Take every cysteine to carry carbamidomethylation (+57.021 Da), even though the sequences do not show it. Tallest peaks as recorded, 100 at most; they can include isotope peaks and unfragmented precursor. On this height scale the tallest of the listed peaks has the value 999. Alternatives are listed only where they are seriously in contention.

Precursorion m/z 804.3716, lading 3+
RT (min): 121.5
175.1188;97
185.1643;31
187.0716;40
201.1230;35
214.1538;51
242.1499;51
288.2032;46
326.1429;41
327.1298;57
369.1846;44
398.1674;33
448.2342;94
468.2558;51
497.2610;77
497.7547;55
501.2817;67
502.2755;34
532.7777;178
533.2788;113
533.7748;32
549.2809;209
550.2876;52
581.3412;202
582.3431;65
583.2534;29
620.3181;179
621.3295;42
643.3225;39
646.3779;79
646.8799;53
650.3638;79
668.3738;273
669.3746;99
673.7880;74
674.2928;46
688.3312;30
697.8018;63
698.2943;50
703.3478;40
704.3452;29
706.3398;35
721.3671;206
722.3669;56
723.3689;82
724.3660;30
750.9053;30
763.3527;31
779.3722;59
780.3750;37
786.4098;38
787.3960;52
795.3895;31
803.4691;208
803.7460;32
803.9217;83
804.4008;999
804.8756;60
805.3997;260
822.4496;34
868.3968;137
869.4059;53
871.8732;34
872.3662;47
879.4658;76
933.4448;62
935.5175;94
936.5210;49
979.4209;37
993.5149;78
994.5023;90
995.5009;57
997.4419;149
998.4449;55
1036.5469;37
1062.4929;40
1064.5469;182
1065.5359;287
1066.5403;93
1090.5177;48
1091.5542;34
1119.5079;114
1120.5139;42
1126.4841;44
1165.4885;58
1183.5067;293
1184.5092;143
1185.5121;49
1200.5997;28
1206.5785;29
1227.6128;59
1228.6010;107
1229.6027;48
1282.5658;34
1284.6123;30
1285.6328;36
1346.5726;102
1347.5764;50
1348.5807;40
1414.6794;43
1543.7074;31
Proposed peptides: {"RPDVISPGGN(deam)AYGEEM(ox)TATCLR": "80%", "RPDVISPGGNAYGEEM(ox)TATCLR at M+1": "10%"}
Either deamidation, or the instrument picked a heavier isotope.
Precursor neutral mass: 2410.093 Da
Fragment assignments, taking the likeliest candidate:
y_1: 175.1188
N(deam)A internal: 187.0716
IS internal: 201.1230
y_2: 288.2032
PGGN(deam) internal: 327.1298
b_3: 369.1846
PGGN(deam)A internal: 398.1674
y_3: 448.2342
b_4: 468.2558
b_10++: 497.7547
y_4: 549.2809
y_4 isotope: 550.2876
b_5: 581.3412
b_5 isotope: 582.3431
y_10-H2O++: 583.2534
y_5: 620.3181
b_13++: 643.3225
b_6-H2O: 650.3638
b_6: 668.3738
b_6 isotope: 669.3746
y_11++: 673.7880
y_11++ isotope: 674.2928
y_6-H2O: 703.3478
y_6-H2O isotope: 704.3452
y_6: 721.3671
y_6 isotope: 722.3669
b_15-H2O++: 763.3527
y_7-CH4SO: 804.4008
y_7-CH4SO isotope: 805.3997
b_8: 822.4496
y_7: 868.3968
y_7 isotope: 869.4059
y_16++: 872.3662
b_9: 879.4658
y_8-CH4SO: 933.4448
y_8-H2O: 979.4209
b_10: 994.5023
b_10 isotope: 995.5009
y_8: 997.4419
y_8 isotope: 998.4449
y_9-CH4SO: 1062.4929
b_11: 1065.5359
b_11 isotope: 1066.5403
y_21-NH3++: 1119.5079
y_9: 1126.4841
y_10-H2O: 1165.4885
y_10: 1183.5067
y_10 isotope: 1184.5092
y_10 2nd isotope: 1185.5121
a_12: 1200.5997
b_12: 1228.6010
b_12 isotope: 1229.6027
y_11-CH4SO: 1282.5658
b_13: 1285.6328
y_11: 1346.5726
y_11 isotope: 1347.5764
y_11 2nd isotope: 1348.5807
b_14: 1414.6794
b_15: 1543.7074

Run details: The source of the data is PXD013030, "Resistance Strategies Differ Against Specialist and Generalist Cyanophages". Proteolysis: trypsin. Note that the data were acquired on Q Exactive with HCD fragmentation.